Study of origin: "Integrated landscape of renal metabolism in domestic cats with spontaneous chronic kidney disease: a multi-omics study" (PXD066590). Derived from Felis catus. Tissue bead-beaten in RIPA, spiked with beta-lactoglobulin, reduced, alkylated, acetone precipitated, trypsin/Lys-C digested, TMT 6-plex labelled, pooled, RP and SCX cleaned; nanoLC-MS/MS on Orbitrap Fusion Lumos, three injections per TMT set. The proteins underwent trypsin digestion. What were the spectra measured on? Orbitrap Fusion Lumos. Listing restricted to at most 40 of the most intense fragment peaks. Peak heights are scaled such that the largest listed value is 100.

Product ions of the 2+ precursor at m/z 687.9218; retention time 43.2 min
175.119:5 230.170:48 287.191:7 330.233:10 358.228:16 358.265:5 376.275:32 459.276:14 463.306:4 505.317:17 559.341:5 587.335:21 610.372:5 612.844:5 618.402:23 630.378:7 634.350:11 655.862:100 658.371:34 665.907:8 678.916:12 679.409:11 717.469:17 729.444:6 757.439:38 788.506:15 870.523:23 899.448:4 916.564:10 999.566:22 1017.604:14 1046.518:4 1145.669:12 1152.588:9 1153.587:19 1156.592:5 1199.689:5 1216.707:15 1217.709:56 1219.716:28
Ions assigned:
376.275 → y1+
505.317 → y2+
618.402 → y3+
717.469 → y4+
788.506 → y5+
916.564 → y6+
1017.604 → y7+
287.191 → b1+
358.228 → b2+
459.276 → b3+
587.335 → b4+
658.371 → b5+
757.439 → b6+
870.523 → b7+
999.566 → b8+
358.265 → y1-H2O+
330.233 → a2+
559.341 → a4+
630.378 → a5+
729.444 → a6+
678.916 → precursor-H2O++
679.409 → precursor-NH3++
230.170 → whole tag
Candidate sequences:
  [TMT6plex]-GATQAVLEK[TMT6plex] 99%
Mods: a TMT 6/10/11-plex tag on the N-terminus and a TMT 6/10/11-plex tag on K9
Monoisotopic mass: 1373.8284 Da
Intensity explained: 58%
Bonds covered: 8 of 8
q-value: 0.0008
From protein: Very long-chain specific acyl-CoA dehydrogenase, mitochondrial (ACADVL, A0ABI7XNW4)
Position in protein: 43-51
Observed mass: 1373.829 Da
Specificity: one end was not made by the enzyme